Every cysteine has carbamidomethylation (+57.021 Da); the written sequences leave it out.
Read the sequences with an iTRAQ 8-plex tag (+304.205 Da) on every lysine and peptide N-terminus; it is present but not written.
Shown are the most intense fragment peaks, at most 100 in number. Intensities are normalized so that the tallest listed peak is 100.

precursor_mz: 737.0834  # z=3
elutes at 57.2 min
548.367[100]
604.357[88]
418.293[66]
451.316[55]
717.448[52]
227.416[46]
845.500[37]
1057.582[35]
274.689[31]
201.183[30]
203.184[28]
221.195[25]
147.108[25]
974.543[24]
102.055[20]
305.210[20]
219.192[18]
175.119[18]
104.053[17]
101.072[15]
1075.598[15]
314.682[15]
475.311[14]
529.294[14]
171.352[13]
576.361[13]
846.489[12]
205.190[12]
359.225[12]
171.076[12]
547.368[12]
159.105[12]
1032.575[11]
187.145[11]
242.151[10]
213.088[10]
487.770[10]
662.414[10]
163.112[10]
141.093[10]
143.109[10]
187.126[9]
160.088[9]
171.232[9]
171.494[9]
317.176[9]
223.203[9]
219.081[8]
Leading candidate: IGELQETLLDMNPK (confidence 0.99)
Mods: only the fixed ones | Monoisotopic mass: 2208.2285 Da | Precursor error: -0.1 ppm | Matched intensity: 59% | Bonds covered: 10 of 13 | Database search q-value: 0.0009
Fragment assignments: 101.072 (imm Q); 102.055 (imm E); 104.053 (imm M); 242.151 (LQ internal); 274.689 (y2++); 305.210 (intact tag); 418.293 (b1+); 451.316 (y1+); 475.311 (b2+); 548.367 (y2+); 576.361 (a3+); 604.357 (b3+); 662.414 (y3+); 717.448 (b4+); 845.500 (b5+); 974.543 (b6+); 1057.582 (b7-H2O+); 1075.598 (b7+)

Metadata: The sample is from Capra hircus. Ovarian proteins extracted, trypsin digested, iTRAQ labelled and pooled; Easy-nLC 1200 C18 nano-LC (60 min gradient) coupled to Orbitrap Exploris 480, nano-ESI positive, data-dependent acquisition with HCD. Recorded for this sample: strain: Anhui white goat; material: ovary; itraq mix: prepubertal and pubertal ovaries. The protease here was trypsin.